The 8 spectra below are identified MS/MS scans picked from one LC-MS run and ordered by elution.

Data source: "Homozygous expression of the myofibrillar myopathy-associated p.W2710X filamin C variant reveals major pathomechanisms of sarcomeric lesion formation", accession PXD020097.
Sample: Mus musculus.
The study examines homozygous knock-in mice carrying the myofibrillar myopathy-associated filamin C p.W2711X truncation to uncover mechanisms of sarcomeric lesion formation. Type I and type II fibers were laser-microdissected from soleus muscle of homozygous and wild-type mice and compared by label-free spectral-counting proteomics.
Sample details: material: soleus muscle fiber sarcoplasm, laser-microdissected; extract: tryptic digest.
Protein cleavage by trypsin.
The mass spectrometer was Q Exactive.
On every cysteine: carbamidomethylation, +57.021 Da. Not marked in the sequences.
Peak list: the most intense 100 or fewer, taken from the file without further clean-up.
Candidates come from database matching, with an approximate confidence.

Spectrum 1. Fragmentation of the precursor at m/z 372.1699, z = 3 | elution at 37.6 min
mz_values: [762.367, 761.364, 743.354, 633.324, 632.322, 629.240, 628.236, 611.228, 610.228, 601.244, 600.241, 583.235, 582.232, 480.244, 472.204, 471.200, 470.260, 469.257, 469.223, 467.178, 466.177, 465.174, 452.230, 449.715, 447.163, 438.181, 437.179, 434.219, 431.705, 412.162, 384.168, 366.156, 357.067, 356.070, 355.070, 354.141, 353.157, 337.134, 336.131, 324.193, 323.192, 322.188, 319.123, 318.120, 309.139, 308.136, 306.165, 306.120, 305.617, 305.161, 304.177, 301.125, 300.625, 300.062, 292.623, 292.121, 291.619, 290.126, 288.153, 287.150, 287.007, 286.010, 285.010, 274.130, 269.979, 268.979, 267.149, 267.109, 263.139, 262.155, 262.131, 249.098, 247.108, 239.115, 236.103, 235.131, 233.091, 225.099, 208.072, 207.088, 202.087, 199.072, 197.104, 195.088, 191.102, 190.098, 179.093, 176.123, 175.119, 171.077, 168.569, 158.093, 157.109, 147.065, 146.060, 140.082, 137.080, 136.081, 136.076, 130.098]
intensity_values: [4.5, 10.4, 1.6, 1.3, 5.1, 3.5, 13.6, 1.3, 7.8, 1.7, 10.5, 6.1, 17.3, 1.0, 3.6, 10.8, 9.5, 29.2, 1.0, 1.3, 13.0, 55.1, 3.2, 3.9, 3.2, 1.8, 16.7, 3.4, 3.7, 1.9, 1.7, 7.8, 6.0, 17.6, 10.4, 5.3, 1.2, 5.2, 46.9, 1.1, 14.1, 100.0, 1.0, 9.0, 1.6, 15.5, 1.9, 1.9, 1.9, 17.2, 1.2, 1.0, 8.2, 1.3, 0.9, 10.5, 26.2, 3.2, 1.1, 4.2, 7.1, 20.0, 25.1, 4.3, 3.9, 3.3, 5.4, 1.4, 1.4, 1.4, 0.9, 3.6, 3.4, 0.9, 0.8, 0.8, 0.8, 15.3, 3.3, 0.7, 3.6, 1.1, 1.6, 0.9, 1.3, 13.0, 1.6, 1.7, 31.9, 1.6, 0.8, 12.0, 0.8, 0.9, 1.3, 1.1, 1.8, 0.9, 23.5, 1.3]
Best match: ESHEYFFR, 99%
Fragment matches:
y2 322.19
b4-18 465.17
b3-18 336.13
y1 175.12
y3 469.26
imm. Y 136.08
y2-17 305.16
internal SH 225.10
y2 isotope 323.19
b5-18 628.24
b4-18 isotope 466.18
y1-17 158.09
y5 761.36
y3 isotope 470.26
b3 354.14
b3-18 isotope 337.13
y4 632.32
y5 isotope 762.37
y6^2 449.72
internal HE-18 249.10
b5-18 isotope 629.24
y3-17 452.23
y2-17 isotope 306.17
imm. Y isotope 137.08
y1 isotope 176.12
internal SH-28 197.10
y5-18 743.35
internal HE 267.11
y4 isotope 633.32
b4-18 2nd isotope 467.18
y2-18 304.18
b2-18 199.07
y2 2nd isotope 324.19
internal HE-28 239.12
b3-18^2 168.57
b4-18^2 233.09
y3^2 235.13
y1-18 157.11
internal SH-18 207.09

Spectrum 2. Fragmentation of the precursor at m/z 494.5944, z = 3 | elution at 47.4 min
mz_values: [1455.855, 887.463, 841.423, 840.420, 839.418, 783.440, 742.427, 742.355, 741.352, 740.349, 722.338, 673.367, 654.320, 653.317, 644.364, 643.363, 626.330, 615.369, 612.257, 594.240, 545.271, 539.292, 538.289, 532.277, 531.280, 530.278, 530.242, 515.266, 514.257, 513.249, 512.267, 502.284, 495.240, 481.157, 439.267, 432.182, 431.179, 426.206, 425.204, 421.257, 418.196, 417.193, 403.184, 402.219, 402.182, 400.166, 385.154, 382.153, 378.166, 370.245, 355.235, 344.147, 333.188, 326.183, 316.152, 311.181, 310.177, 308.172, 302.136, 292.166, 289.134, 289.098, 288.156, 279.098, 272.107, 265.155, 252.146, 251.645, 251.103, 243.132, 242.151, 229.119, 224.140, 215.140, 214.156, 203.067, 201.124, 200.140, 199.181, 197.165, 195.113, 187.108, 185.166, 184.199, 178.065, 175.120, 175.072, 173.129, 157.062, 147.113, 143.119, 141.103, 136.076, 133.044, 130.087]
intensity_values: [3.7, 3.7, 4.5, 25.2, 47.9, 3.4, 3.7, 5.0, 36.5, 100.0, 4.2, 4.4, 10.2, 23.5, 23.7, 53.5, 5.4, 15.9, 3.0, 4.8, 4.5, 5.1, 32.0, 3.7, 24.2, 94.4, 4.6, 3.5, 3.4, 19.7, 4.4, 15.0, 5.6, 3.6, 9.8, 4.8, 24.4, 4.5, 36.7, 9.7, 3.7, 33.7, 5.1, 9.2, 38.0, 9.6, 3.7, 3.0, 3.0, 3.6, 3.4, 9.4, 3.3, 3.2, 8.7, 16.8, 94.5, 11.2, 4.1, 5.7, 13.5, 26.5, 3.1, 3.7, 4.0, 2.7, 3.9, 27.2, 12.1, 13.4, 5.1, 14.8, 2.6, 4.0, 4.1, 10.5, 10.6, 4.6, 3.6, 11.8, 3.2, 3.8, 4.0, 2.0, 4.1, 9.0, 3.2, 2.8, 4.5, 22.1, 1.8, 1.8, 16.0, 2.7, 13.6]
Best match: KCQILVSDIDYK, 99%
Fragment matches:
y6 740.35
y2 310.18
b4 530.28
b5 643.36
y7 839.42
internal CQI 402.18
y3 425.20
y6 isotope 741.35
b3 417.19
y4 538.29
internal CQ 289.10
y7 isotope 840.42
internal SDID 431.18
b4 isotope 531.28
b5 isotope 644.36
y5 653.32
y1 147.11
b4-17 513.25
y2 isotope 311.18
imm. Y 136.08
a5 615.37
a4 502.28
internal DI 229.12
y1-17 130.09
b2 289.13
internal DY-28 251.10
internal DI-28 201.12
internal SD 203.07
y5 isotope 654.32
b3-17 400.17
internal DID 344.15
internal SDI 316.15
y2-18 292.17
b5-17 626.33
y4 isotope 539.29
internal CQI isotope 403.18
internal QI 242.15
y6 2nd isotope 742.36
internal SDID isotope 432.18
y3 isotope 426.21
y7 2nd isotope 841.42
b4-18 512.27
y6-18 722.34
internal QI-28 214.16
internal VSD 302.14
b2-17 272.11
internal VS 187.11
internal DY 279.10
b3 isotope 418.20
b6 742.43
internal CQIL 515.27
internal QIL 355.24
b4-17 isotope 514.26
internal SD-28 175.07
imm. C(cam) 133.04

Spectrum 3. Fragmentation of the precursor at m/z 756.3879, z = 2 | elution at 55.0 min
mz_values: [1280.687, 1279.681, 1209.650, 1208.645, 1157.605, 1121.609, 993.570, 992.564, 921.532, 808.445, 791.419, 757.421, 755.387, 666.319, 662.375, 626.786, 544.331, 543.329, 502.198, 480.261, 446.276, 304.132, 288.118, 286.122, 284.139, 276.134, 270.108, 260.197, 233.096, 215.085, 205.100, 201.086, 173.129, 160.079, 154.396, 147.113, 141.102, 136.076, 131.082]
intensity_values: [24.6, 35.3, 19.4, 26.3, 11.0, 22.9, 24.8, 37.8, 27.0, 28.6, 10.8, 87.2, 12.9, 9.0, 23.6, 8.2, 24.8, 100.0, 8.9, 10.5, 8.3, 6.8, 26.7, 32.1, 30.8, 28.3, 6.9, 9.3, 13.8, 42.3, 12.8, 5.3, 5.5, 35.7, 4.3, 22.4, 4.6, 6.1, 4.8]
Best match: MTASEALQHPWLK, 99%
Fragment matches:
y4 543.33
b2-18 215.09
y8 992.56
y11 1279.68
b3-18 286.12
internal PW 284.14
y6 808.45
y7 921.53
internal ASE 288.12
y10 1208.65
y4 isotope 544.33
y8 isotope 993.57
y11 isotope 1280.69
y9 1121.61
y1 147.11
y10 isotope 1209.65
b2 233.10
a2 205.10
y6-17 791.42
y2 260.20
b5-18 502.20
y3 446.28
b11^2 626.79
internal ASE-18 270.11
b3 304.13
internal EA 201.09

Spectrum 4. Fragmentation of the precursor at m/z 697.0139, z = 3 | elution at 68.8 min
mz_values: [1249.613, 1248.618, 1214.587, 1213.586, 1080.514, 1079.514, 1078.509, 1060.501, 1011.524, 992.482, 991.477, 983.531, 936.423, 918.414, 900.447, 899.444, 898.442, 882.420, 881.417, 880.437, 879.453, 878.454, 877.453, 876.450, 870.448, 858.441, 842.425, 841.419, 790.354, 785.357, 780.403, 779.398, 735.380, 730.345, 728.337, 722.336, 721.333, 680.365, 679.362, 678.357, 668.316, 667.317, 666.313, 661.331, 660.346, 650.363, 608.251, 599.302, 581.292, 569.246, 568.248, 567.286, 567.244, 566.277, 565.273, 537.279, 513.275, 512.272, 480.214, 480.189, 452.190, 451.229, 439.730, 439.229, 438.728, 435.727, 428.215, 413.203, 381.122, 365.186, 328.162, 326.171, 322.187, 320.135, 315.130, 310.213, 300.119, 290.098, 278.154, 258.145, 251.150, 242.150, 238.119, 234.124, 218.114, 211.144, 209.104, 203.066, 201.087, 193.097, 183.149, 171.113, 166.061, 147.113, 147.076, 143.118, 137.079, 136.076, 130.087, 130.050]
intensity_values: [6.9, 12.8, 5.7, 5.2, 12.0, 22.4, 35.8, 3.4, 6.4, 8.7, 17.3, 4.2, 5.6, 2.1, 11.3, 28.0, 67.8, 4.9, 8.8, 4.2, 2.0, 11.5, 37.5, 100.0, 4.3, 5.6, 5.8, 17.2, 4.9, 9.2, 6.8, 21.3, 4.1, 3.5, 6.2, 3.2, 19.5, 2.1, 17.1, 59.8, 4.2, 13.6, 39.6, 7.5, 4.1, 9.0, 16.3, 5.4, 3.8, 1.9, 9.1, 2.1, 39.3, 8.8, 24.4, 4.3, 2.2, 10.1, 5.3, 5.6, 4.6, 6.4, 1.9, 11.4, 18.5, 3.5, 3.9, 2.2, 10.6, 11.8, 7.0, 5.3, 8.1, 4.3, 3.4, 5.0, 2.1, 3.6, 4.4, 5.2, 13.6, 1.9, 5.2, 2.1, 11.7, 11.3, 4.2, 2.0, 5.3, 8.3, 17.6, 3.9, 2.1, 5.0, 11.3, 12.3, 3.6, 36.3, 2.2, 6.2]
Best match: IHAENLYGISDPLVSDSMK, 99%
Fragment matches:
y8 876.45
b8 898.44
b6 678.36
y6 666.31
y5 567.24
y8 isotope 877.45
imm. Y 136.08
y10 1078.51
b8 isotope 899.44
b5 565.27
y10 isotope 1079.51
y7 779.40
y8^2 438.73
internal PL-28 183.15
y9 991.48
b7 841.42
b6 isotope 679.36
b2 251.15
y6 isotope 667.32
y12 1248.62
internal GI-28 143.12
y10 2nd isotope 1080.51
y3 365.19
y8 2nd isotope 878.45
y8^2 isotope 439.23
internal PL 211.14
b8 2nd isotope 900.45
internal PLVSD 512.27
y5 isotope 568.25
a6 650.36
b5 isotope 566.28
b8-17 881.42
y9 isotope 992.48
b3 322.19
b6-17 661.33
y12 isotope 1249.61
y7 isotope 780.40
b4 451.23
b9 1011.52
b7 isotope 842.43
b11 isotope 1214.59
y8-18 858.44
internal PLVSDS 599.30
internal AE 201.09
y4 480.21
internal DPL 326.17
internal GIS 258.15
b11 1213.59
internal PLV 310.21
y1 147.11
b8-17 isotope 882.42
internal HAEN 452.19
y2 278.15
a5 537.28
a8 870.45
internal HA 209.10
a9 983.53
y6 2nd isotope 668.32
b8-18 880.44
b6-18 660.35
internal AENL 428.22
internal GI 171.11
imm. Y isotope 137.08
internal SDS 290.10
internal AEN 315.13
y10-18 1060.50
internal ISDP 413.20
internal PLVSD isotope 513.28
y1-17 130.09
internal SDP 300.12
b6 2nd isotope 680.37
b5 2nd isotope 567.29
internal SD 203.07
y8 3rd isotope 879.45
y8^2 2nd isotope 439.73
y5 2nd isotope 569.25

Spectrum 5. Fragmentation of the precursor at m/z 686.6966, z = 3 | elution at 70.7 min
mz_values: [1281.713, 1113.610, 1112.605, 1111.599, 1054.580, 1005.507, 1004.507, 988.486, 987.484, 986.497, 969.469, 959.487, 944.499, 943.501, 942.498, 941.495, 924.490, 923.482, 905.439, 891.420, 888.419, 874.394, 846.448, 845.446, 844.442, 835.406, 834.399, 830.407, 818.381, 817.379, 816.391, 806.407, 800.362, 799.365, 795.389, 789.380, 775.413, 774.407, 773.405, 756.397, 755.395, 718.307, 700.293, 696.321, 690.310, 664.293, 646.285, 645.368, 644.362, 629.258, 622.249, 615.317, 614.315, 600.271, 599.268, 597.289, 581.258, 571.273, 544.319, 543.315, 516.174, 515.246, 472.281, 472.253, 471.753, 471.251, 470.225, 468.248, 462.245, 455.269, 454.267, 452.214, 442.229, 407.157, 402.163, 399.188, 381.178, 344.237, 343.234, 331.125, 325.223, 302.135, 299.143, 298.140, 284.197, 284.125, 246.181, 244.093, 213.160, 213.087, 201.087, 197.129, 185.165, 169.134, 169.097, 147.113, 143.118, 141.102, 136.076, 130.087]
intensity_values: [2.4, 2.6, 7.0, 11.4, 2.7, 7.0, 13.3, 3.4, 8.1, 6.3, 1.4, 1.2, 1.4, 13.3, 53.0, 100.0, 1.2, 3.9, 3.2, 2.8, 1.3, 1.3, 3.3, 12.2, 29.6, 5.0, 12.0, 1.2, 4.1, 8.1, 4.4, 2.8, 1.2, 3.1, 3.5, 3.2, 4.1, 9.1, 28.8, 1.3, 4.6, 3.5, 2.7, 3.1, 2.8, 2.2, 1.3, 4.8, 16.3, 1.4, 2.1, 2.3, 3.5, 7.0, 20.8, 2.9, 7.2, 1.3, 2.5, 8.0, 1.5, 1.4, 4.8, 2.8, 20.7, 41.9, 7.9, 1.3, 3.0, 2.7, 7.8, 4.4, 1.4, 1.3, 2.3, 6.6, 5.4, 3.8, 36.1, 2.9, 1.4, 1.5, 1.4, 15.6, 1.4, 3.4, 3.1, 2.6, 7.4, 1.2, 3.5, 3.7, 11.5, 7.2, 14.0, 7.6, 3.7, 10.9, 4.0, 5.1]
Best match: VLASNEYGIGLPAETAEPVK, 99%
Fragment matches:
y9 941.50
y9 isotope 942.50
y9^2 471.25
y3 343.23
y8 844.44
y7 773.41
internal PAETAE 599.27
y9^2 isotope 471.75
y6 644.36
internal PAE 298.14
internal PA 169.10
b10 1004.51
y9 2nd isotope 943.50
y8 isotope 845.45
b8 834.40
a2 185.17
y11 1111.60
internal PA-28 141.10
y7 isotope 774.41
b8-17 817.38
b10-17 987.48
y5 543.32
internal PAETA 470.23
y4-18 454.27
y1 147.11
b2 213.16
internal PV-28 169.13
internal PAETAE isotope 600.27
b10 isotope 1005.51
y11 isotope 1112.61
internal PAET 399.19
b10-18 986.50
y1-17 130.09
b8 isotope 835.41
y6 isotope 645.37
y4 472.28
y7-18 755.40
b8-18 816.39
y7 2nd isotope 775.41
b8-17 isotope 818.38
imm. Y 136.08
y3 isotope 344.24
internal PV 197.13
b6 614.32
internal AE 201.09
b10-17 isotope 988.49
internal AET-18 284.13
y8 2nd isotope 846.45
y2 246.18
y9-18^2 462.25
b6-17 597.29
internal SNE 331.13
y9^2 2nd isotope 472.25
a8 806.41
y4-18 isotope 455.27
y10 1054.58
y11 2nd isotope 1113.61
internal NE 244.09
y5 isotope 544.32
y13 1281.71
internal ASNE 402.16
b6 isotope 615.32
internal AET 302.14
internal PAE isotope 299.14
y3-18 325.22
y9 3rd isotope 944.50
b3 284.20
y7-18 isotope 756.40
b5-17 468.25
internal NEY 407.16

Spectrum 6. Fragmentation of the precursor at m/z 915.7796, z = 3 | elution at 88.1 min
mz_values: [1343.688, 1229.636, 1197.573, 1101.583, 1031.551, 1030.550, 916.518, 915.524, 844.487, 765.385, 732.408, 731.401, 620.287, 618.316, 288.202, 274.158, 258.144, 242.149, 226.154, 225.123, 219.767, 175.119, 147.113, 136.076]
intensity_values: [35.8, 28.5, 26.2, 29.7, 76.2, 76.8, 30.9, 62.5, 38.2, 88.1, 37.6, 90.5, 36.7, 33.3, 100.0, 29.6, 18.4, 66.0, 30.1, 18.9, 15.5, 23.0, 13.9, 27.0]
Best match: LQMEAGLCEEQLNQADALLQSDIR, 90%
Fragment matches:
y2 288.20
y6 731.40
y9 1030.55
y9 isotope 1031.55
b2 242.15
y7 844.49
y6 isotope 732.41
y12 1343.69
y5 618.32
y10 1101.58
y11 1229.64
y1 175.12
b2-17 225.12

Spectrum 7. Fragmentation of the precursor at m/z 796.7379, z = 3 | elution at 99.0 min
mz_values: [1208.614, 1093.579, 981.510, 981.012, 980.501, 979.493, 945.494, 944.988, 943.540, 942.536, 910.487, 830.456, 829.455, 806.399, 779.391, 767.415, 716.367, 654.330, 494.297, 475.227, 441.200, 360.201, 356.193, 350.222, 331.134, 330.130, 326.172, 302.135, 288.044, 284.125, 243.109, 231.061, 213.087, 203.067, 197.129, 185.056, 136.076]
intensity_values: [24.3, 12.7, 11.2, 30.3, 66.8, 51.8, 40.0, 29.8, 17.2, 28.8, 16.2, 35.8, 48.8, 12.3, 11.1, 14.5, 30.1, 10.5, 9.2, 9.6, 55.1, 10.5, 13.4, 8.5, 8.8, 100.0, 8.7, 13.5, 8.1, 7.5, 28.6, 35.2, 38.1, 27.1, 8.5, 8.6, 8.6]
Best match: DDVVAPDLDLKDLPDLCYLAK, 90%
Fragment matches:
b3 330.13
y17^2 980.50
internal PDLD 441.20
y8 979.49
y16^2 isotope 945.49
internal PD 213.09
b2 231.06
y16^2 944.99
a2 203.07
y6 767.42
a3 302.14
y5 654.33
y4 494.30
b3 isotope 331.13
internal PDL 326.17
imm. Y 136.08
internal APD 284.13

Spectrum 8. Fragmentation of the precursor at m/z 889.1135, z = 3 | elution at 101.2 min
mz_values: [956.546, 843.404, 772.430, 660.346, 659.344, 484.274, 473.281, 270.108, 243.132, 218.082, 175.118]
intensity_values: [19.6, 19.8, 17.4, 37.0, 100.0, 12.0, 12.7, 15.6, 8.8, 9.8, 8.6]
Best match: AGLEITEEPEEPGDLEALLGEAAVGR, 90%
Fragment matches:
y7 659.34
y7 isotope 660.35
b8 843.40
y10 956.55
y8 772.43
internal PGD 270.11
y5 473.28
b5 484.27
internal LE 243.13
y1 175.12